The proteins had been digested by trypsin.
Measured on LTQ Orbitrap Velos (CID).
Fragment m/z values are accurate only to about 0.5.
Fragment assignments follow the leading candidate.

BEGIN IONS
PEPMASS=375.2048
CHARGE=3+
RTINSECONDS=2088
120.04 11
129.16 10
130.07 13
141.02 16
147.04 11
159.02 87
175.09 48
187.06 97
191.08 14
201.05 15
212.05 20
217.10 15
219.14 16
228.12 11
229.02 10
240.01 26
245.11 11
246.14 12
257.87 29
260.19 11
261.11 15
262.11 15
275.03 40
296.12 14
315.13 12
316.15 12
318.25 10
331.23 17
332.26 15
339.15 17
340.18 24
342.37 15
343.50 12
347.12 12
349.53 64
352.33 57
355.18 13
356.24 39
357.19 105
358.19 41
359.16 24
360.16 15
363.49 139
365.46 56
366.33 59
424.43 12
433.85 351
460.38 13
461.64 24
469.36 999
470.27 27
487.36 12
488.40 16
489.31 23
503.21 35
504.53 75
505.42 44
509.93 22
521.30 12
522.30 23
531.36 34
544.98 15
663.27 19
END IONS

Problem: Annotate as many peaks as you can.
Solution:
- a2, 159.02
- b2, 187.06
- b3-H2O, 240.01
- b3, 257.87
- y2, 275.03
- y6++, 352.33
- y7++, 433.85
- y8++, 469.36
- b9++, 489.31
- y4, 503.21

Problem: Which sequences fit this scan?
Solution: DAAYSIIDKK
P(correct): 98%
Lower-ranked matches: -

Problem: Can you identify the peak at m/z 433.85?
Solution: m/z 433.85, ion y7++, the last 7 residues (YSIIDKK), charge 2+.

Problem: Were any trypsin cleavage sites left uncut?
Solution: Cleavage did not occur after K9; the total is 1.

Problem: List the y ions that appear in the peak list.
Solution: y2, y4, y6, y7 and y8.